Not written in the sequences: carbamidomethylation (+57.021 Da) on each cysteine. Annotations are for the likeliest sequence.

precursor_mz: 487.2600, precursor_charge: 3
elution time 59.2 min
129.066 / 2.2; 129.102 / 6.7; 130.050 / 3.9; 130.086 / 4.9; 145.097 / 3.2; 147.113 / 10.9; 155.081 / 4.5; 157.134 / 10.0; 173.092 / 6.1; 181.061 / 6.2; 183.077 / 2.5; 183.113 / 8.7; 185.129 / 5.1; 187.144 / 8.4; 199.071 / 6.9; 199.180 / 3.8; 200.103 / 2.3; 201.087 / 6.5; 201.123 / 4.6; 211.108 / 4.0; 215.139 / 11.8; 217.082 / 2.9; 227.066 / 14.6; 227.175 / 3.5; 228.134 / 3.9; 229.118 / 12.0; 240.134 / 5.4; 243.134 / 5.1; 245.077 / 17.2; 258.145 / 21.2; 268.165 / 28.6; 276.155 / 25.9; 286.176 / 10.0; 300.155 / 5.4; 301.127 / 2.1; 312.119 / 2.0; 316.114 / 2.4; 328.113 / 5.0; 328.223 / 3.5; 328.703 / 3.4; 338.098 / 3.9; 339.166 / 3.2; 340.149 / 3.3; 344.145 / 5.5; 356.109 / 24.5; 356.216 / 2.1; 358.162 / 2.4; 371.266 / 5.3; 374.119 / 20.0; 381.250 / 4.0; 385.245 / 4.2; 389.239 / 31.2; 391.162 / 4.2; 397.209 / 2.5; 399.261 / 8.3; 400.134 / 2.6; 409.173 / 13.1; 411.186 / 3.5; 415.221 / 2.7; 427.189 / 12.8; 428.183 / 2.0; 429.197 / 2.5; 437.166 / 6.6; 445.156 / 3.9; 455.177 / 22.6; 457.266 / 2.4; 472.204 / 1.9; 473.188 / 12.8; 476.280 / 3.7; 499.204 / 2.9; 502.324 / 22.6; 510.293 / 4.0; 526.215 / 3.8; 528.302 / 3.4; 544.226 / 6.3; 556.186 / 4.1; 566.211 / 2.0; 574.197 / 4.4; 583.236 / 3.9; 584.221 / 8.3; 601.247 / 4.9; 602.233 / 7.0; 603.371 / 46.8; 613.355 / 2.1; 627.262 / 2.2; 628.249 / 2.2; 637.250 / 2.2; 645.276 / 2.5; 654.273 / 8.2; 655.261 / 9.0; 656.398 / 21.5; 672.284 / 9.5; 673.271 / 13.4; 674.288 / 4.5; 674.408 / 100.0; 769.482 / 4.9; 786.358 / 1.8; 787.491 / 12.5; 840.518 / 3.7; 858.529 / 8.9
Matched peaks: y1-H2O+ 129.102, y1-NH3+ 130.086, int AT-CO 145.097, y1+ 147.113, int AT-H2O 155.081, int AI-CO 157.134, int AT 173.092, int AI 185.129, int TL-CO 187.144, int LI-CO 199.180, int QA 200.103, int EV-CO 201.123, int EV-H2O 211.108, int TL 215.139, a2+ 217.082, b2-H2O+ 227.066, int LI 227.175, int VQ 228.134, int EV 229.118, int IE 243.134, b2+ 245.077, y2-H2O+ 258.145, int IAT-H2O 268.165, y2+ 276.155, int IAT 286.176, int TLI 328.223, y6-H2O++ 328.703, int DEV 344.145, b3-H2O+ 356.109, int LIE 356.216, b3+ 374.119, y7-H2O++ 385.245, y3+ 389.239, int IATL 399.261, b4-H2O+ 455.177, int TLIE 457.266, int DEVQ 472.204, b4+ 473.188, y4+ 502.324, b5-H2O+ 583.236, b5-NH3+ 584.221, b5+ 601.247, y5+ 603.371, b6-H2O+ 654.273, b6-NH3+ 655.261, y6-H2O+ 656.398, b6+ 672.284, y6+ 674.408, y7-H2O+ 769.482, y7+ 787.491, y8-H2O+ 840.518, y8+ 858.529
First choice: EDEVQAIATLIEK picked at isotope +1
Confidence in the match: 0.90
Modified residues: none; Chemical formula: C63H107N15O24; Calculated mass: 1457.7613 Da; Explained intensity: 75%; Backbone bonds with an ion: 11 of 12; Species: Homo sapiens; Measured neutral mass: 1458.758 Da (M+1 peak); Residues whose order the peaks leave open: E1-D2

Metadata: The biological source of the sample is Homo sapiens. Digestion of the proteins employed trypsin. Precursors were fragmented using HCD.